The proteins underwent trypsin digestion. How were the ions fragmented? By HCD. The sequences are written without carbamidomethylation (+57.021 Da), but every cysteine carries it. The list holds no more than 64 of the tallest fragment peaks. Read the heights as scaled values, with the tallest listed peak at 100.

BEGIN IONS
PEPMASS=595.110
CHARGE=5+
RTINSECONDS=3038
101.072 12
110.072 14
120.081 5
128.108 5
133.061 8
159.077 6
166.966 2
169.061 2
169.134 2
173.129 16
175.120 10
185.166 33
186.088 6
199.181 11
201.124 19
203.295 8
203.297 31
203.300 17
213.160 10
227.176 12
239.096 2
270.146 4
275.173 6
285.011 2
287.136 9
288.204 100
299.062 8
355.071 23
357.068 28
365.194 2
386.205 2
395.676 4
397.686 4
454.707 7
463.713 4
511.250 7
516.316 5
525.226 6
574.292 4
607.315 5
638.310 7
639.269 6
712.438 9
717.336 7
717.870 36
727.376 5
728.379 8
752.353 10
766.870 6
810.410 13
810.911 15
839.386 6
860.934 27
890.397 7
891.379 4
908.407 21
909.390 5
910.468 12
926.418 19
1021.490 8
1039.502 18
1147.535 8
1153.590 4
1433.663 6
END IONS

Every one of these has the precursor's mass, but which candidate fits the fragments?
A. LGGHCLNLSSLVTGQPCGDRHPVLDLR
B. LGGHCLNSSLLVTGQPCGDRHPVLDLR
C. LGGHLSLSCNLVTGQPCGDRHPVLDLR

B: LGGHCLNSSLLVTGQPCGDRHPVLDLR. Per candidate, the matched b and y ions number 15 for A, 18 for B and 12 for C.

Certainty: 0.99
Labelled peaks: [(101.072, "imm Q"), (110.072, "imm H"), (159.077, "int TG"), (173.129, "int SL-CO"), (175.120, "y1"), (185.166, "int LV-CO"), (186.088, "int GQ"), (199.181, "int LL-CO"), (201.124, "int SL"), (213.160, "int LV"), (227.176, "int LL"), (287.136, "int TGQ"), (288.204, "y2"), (365.194, "b4"), (386.205, "y3-NH3"), (454.707, "b9-H2O++"), (463.713, "b9++"), (511.250, "b10-H2O++"), (516.316, "y4"), (525.226, "b5"), (574.292, "y15+++"), (607.315, "y16+++"), (638.310, "b6"), (712.438, "y6"), (717.870, "y12++"), (752.353, "b7"), (810.410, "y14++"), (810.911, "y14++ M+1"), (839.386, "b8"), (860.934, "y15++"), (908.407, "b9-H2O"), (909.390, "b9-NH3"), (910.468, "y16++"), (926.418, "b9"), (1021.490, "b10-H2O"), (1039.502, "b10")]